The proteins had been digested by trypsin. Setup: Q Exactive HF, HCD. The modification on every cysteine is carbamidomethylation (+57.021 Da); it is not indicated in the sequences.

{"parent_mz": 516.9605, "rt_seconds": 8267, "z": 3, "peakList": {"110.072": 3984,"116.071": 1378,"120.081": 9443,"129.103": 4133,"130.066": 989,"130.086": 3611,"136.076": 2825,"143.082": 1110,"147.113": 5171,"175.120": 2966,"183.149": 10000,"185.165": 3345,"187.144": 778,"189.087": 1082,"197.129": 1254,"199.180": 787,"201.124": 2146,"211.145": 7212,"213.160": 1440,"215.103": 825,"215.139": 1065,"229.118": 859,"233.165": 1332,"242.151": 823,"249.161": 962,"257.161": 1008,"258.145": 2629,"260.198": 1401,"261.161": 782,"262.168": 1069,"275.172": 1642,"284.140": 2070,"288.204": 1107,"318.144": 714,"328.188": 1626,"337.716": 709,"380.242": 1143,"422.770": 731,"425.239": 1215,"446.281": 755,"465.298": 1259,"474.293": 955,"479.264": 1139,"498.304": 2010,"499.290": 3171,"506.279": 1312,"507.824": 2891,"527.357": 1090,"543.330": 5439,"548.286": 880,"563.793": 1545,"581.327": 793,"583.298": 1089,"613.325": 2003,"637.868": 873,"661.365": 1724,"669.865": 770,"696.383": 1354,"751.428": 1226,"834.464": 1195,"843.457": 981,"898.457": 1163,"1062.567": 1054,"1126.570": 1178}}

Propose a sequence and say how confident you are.
LPLVDIM(ox)AHPWIK (99%)

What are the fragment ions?
110.072 [imm. H], 129.103 [y1-H2O], 130.086 [y1-NH3], 147.113 [y1], 183.149 [a2], 211.145 [b2], 260.198 [y2], 328.188 [int. LVD], 425.239 [int. PLVD], 446.281 [y3], 479.264 [y12+++], 506.279 [y8++], 543.330 [y4], 563.793 [y9++], 581.327 [y10-CH4SO++], 613.325 [y10++], 637.868 [y11-CH4SO++], 661.365 [y11-NH3++], 669.865 [y11++], 751.428 [y6], 834.464 [y7-CH4SO], 898.457 [y7], 1126.570 [y9]